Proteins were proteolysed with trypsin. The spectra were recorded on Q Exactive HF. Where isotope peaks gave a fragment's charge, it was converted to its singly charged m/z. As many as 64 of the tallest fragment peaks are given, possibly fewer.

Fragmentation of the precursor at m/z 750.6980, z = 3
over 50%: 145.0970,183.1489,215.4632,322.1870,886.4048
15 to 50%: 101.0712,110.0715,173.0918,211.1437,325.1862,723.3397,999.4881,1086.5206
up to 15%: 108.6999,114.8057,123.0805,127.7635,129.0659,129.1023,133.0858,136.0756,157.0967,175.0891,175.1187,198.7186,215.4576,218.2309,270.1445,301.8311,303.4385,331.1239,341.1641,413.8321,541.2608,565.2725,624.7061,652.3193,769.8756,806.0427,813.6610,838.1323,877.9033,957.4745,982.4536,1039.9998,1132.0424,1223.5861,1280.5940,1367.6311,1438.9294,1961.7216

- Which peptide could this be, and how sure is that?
  1) TAPLNSEVASGHSIYSAQDFR, confident

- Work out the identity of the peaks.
  175.1187 y1
322.1870 y2
565.2725 y4
723.3397 y6
886.4048 y7
999.4881 y8
1086.5206 y9
1223.5861 y10
1280.5940 y11
1367.6311 y12
173.0918 b2
270.1445 b3
982.4536 y8-NH3
145.0970 a2
183.1489 PL-CO internal
211.1437 PL internal
325.1862 PLN internal
331.1239 NSE internal
541.2608 PLNSE internal
101.0712 immonium Q
110.0715 immonium H
136.0756 immonium Y

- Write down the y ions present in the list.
  y1, y2, y4, y6, y7, y8, y9, y10, y11 and y12.